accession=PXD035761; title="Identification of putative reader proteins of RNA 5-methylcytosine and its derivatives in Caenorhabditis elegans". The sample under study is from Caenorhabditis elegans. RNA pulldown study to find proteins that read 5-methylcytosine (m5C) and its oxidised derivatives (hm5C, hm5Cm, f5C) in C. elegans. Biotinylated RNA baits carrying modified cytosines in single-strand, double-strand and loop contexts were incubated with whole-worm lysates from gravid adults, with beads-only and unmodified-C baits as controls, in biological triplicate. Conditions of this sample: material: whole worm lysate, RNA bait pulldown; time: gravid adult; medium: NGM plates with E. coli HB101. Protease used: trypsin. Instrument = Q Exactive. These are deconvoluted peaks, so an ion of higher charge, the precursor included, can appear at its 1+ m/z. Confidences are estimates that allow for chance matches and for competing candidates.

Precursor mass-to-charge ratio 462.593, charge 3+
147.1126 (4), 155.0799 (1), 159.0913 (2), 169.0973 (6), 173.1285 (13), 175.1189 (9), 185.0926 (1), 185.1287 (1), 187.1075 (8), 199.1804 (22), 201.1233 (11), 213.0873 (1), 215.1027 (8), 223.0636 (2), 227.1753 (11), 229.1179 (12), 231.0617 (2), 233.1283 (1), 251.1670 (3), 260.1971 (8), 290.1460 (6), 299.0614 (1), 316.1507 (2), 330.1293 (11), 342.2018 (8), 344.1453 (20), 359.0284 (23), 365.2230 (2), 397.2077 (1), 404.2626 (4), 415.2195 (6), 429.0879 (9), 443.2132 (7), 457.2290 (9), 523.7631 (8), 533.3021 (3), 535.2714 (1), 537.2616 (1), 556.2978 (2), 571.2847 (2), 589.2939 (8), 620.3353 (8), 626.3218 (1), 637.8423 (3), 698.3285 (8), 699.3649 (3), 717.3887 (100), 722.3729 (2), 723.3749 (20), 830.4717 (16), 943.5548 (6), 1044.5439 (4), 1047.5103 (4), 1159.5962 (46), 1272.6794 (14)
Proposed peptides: {"VDDIIIPSETRK": 0.99}
Protein's organism: Caenorhabditis elegans; Measured neutral mass: 1384.757 Da; Order taken from the database: V1-D2, T10-R11
Assigned peaks: 147.1126 [y1], 187.1075 [a2], 215.1027 [b2], 330.1293 [b3], 342.2018 [DII internal], 344.1453 [DDI internal], 404.2626 [y3], 415.2195 [a4], 443.2132 [b4], 457.2290 [DDII internal], 533.3021 [y4], 556.2978 [b5], 571.2847 [PSETR internal], 620.3353 [y5], 717.3887 [y6], 830.4717 [y7], 943.5548 [y8]